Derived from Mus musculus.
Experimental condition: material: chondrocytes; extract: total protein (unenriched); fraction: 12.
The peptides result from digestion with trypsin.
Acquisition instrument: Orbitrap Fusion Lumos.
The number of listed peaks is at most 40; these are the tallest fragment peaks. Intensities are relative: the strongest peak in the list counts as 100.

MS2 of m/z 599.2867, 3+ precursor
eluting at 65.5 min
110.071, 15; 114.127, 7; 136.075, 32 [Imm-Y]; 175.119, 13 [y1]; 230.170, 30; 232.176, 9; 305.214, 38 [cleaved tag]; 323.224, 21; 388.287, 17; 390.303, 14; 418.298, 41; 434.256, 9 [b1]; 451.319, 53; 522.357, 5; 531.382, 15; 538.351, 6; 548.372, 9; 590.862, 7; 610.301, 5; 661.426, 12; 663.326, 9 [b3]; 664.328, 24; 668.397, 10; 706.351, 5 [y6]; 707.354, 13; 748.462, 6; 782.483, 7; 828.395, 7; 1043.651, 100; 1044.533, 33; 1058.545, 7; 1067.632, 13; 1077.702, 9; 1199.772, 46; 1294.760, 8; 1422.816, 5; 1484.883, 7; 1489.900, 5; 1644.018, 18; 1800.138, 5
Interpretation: [+304.2071]-ENDYYTPTGEFR
Conf.: 0.90
Mods: a TMTpro tag on the N-terminus; Formula: C74[13C]7H115N17[15N]2O27; Share of listed intensity explained: 15%; Bond coverage: 4 of 11; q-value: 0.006; Order taken from the database: N2-D3, Y4-T6, P7-F11